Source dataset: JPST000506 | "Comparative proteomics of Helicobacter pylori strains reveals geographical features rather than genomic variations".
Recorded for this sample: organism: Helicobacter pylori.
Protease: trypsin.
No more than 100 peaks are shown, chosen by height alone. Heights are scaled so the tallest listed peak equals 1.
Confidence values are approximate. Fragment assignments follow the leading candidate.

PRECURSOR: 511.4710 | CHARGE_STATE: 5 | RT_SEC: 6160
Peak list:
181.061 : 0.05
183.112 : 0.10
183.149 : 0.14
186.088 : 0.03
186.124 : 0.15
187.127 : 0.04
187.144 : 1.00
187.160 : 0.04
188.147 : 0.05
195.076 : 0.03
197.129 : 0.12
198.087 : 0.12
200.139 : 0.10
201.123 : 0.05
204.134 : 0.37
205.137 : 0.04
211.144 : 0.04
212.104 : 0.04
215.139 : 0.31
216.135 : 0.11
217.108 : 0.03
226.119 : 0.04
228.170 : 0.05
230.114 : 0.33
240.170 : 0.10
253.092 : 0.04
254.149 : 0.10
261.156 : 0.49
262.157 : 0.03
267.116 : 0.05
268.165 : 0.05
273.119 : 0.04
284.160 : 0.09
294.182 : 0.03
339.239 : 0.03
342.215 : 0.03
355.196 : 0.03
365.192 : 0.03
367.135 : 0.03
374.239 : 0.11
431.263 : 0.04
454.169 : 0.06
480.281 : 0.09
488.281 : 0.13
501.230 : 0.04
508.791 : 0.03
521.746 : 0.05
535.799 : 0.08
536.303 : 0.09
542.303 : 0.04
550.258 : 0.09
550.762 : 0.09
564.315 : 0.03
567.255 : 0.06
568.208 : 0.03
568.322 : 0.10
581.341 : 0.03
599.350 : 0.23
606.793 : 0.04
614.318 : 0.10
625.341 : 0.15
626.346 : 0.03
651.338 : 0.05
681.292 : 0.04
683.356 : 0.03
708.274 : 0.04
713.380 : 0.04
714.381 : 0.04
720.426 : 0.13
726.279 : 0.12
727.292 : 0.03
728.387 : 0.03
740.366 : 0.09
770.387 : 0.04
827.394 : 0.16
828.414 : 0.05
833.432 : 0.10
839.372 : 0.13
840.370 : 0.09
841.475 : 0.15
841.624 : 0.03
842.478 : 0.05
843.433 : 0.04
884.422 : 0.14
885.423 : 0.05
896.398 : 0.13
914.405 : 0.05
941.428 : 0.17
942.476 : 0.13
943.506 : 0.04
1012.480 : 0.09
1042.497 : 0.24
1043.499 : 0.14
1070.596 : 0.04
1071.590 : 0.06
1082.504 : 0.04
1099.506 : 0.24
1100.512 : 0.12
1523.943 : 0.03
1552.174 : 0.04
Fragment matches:
| m/z | ion |
|---|---|
| 204.134 | y2 |
| 1099.506 | y10 |
| 1042.497 | y19++ |
| 599.350 | b6 |
| 941.428 | y8 |
| 827.394 | y7 |
| 841.475 | b8 |
| 625.341 | y5 |
| 186.124 | y2-H2O |
| 1100.512 | y10 iso1 |
| 216.135 | y4++ |
| 1012.480 | y9 |
| 550.258 | y10++ |
| 550.762 | y10++ iso1 |
| 536.303 | b10++ iso1 |
| 740.366 | y6 |
| 535.799 | b10++ |
| 1071.590 | b10 iso1 |
| 228.170 | b2 |
| 268.165 | b3-NH3 |
| 842.478 | b8 iso1 |
| 211.144 | b2-NH3 |
| 1070.596 | b10 |
| 273.119 | SAN internal |
| 606.793 | y11++ |
| 1082.504 | y10-NH3 |
| 187.127 | y2-H2O iso1 |
| 205.137 | y2 iso1 |
| 431.263 | y4 |
| 342.215 | b4 |
| 728.387 | b7 |
| 581.341 | b6-H2O |
| 626.346 | y5 iso1 |
Best hit: KVGGKEEITQVATISANSDH[+57.0215]NIGK
Confidence: uncertain
Next best: KVGGKEEITQVATISANSDHNIGK[+57.0215] (outside chance)
Neutral mass: 2552.319 Da